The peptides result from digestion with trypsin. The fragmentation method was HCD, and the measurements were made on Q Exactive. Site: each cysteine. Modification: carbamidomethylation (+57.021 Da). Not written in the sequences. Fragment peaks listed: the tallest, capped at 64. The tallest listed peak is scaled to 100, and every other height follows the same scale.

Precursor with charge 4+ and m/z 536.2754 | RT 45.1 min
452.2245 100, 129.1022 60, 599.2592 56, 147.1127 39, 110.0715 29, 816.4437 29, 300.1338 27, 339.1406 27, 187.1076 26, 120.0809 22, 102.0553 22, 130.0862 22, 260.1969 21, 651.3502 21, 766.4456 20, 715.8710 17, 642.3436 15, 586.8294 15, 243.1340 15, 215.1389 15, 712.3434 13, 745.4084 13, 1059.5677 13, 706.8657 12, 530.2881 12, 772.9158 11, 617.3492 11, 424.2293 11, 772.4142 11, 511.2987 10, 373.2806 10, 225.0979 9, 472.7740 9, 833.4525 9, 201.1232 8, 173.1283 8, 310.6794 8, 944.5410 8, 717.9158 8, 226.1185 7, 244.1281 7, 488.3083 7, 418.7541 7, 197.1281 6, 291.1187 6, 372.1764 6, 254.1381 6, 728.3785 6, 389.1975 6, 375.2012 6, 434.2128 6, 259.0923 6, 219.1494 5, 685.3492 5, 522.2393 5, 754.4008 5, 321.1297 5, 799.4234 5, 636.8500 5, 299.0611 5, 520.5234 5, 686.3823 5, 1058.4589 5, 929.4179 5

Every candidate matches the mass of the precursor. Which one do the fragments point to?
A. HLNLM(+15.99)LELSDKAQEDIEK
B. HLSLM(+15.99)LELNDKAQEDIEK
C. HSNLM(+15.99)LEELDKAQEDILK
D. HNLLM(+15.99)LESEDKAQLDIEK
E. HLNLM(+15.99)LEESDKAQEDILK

C, sequence HSNLM(+15.99)LEELDKAQEDILK. Matched b and y ions: 1 for A, 1 for B, 21 for C, 8 for D and 11 for E.

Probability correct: 99%
Fragment annotation: immonium E at 102.0553; immonium H at 110.0715; y1-H2O+ at 129.1022; y1-NH3+ at 130.0862; y1+ at 147.1127; internal-LE-CO at 215.1389; b2+ at 225.0979; internal-LE at 243.1340; internal-DK at 244.1281; internal-EE at 259.0923; y2+ at 260.1969; b5++ at 300.1338; b3-H2O+ at 321.1297; b3+ at 339.1406; internal-LEE at 372.1764; y3+ at 373.2806; a4+ at 424.2293; b4-H2O+ at 434.2128; b4+ at 452.2245; y8++ at 472.7740; y4+ at 488.3083; y9++ at 530.2881; y10++ at 586.8294; b5+ at 599.2592; y5+ at 617.3492; y11-H2O++ at 642.3436; y11++ at 651.3502; y12-H2O++ at 706.8657; b6+ at 712.3434; y12++ at 715.8710; y6-NH3+ at 728.3785; y6+ at 745.4084; y13++ at 772.4142; y13++ 13C at 772.9158; y7-NH3+ at 799.4234; y7+ at 816.4437; y8+ at 944.5410; y9+ at 1059.5677